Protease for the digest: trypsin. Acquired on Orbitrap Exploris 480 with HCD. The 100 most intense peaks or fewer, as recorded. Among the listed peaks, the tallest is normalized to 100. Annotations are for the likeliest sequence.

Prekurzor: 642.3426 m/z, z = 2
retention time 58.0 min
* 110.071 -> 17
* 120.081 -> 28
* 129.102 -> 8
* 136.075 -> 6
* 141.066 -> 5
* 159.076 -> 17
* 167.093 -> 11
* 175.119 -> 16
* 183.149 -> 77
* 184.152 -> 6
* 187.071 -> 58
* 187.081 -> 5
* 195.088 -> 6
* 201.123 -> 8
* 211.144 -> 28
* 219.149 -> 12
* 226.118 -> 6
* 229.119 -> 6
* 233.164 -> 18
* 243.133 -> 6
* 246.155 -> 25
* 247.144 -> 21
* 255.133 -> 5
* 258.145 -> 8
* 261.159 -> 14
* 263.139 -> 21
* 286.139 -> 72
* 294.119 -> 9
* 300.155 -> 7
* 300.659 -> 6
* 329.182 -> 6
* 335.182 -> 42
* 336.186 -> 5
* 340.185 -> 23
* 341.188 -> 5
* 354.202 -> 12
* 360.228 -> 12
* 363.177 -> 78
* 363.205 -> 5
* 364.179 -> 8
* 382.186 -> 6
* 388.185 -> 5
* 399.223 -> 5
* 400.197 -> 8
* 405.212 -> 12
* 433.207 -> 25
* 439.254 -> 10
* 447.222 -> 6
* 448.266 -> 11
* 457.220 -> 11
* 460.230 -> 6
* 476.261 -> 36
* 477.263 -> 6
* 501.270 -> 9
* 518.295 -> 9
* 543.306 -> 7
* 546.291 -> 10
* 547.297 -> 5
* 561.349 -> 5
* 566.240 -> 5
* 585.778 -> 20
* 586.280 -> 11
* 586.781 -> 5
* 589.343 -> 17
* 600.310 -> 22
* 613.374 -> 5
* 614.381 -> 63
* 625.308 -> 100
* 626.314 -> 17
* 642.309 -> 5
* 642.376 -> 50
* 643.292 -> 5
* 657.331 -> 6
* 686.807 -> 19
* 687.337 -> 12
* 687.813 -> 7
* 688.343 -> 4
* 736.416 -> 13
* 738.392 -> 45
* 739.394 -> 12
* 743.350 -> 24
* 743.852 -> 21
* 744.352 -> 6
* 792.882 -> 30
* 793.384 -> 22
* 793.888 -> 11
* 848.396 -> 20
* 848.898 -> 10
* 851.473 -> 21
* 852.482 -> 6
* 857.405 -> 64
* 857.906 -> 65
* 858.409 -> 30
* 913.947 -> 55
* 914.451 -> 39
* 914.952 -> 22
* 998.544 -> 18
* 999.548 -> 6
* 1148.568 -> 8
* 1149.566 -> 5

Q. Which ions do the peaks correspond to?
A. 110.07: imm(H), 120.08: imm(F), 159.08: a2, 187.07: b2, 226.12: internal PAG, 258.15: a3, 263.14: y2, 286.14: b3, 360.23: internal VFI, 363.18: internal PAGH, 364.18: internal PAGH+i, 382.19: y3-H2O, 400.20: y3, 405.21: a4, 433.21: b4, 457.22: y4, 460.23: internal PAGHP, 518.30: a5, 546.29: b5, 547.30: b5+i, 625.31: y6, 626.31: y6+i, 738.39: y7, 739.39: y7+i, 851.47: y8, 852.48: y8+i, 998.54: y9, 999.55: y9+i

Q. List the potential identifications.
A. GEVFILPAGHPF
Certainty: very strong, 99%
Alternatives: nothing close

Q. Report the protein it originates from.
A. Cupin type-1 domain-containing protein (HID58_002836, A0ABQ8ENE9, Brassica napus), residues 385 to 396 (shared; other genes: 2).

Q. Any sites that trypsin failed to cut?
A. Missed sites: 0.

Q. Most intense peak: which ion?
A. Peak m/z 625.308 -> y6: the last 6 residues (PAGHPF), charge 1+.